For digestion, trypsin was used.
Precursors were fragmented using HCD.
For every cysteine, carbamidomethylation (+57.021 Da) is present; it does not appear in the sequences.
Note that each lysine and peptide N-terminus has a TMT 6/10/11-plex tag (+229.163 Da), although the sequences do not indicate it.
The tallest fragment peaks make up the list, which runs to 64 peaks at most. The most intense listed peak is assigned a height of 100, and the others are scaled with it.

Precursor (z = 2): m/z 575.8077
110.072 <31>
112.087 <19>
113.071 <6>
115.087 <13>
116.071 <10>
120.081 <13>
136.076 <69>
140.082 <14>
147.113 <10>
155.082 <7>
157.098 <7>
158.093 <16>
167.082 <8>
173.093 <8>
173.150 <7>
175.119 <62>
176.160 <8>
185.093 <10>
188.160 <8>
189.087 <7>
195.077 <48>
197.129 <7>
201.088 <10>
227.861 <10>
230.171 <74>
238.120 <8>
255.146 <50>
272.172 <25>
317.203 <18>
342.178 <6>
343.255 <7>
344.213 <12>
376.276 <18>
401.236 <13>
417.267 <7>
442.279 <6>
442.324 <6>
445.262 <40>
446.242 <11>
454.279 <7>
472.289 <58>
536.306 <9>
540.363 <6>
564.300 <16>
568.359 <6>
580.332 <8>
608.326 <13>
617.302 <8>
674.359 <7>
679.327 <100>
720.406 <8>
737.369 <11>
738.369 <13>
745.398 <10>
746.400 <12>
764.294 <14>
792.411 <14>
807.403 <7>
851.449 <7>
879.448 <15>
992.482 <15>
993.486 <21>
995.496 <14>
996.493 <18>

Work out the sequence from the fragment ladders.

With a charge of 2+, the precursor at m/z 575.8077 amounts to 1149.601 Da as a neutral molecule.

Stepping through the y ions from the C-terminus, beginning from water plus a proton (19.018):
y1 175.119: +156.101 = R
y2 272.172: +97.053 = P
y4 472.289: +200.117 = a gap (could be L/I + S, or T + V, in either order)
y ion 807.403: +335.114 = a gap, not read here
Difference between MH+ and the last y ion: 343.21 = N with the terminal +229.16

b series, read from the N-terminus, starting from a proton (1.007):
b1 344.213: +343.206 = N with the terminal +229.16
b2 401.236: +57.023 = G
b3 564.300: +163.064 = Y
b4 679.327: +115.027 = D
b5 792.411: +113.084 = L/I
b6 879.448: +87.037 = S
Whole peptide (MH+, less water) minus the last b ion: 253.15 = a gap (could be P + R, in either order)

Peptide: NGYDLSPR | calculated mass: 1149.598 Da. The masses do not tell L from I, so that choice is not read from the ladders.

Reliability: 99%
Ion assignments: immonium R-NH3 (112.087) | immonium Y (136.076) | internal-SP-CO (157.098) | y1-NH3 (158.093) | internal-SP-H2O (167.082) | y1 (175.119) | internal-SP (185.093) | tag ion (230.171) | y2-NH3 (255.146) | y2 (272.172) | y3-NH3 (342.178) | b1 (344.213) | b2 (401.236) | y4-H2O (454.279) | y4 (472.289) | a3 (536.306) | b3 (564.300) | b4 (679.327) | b5 (792.411) | y7 (807.403) | a6 (851.449) | b6 (879.448)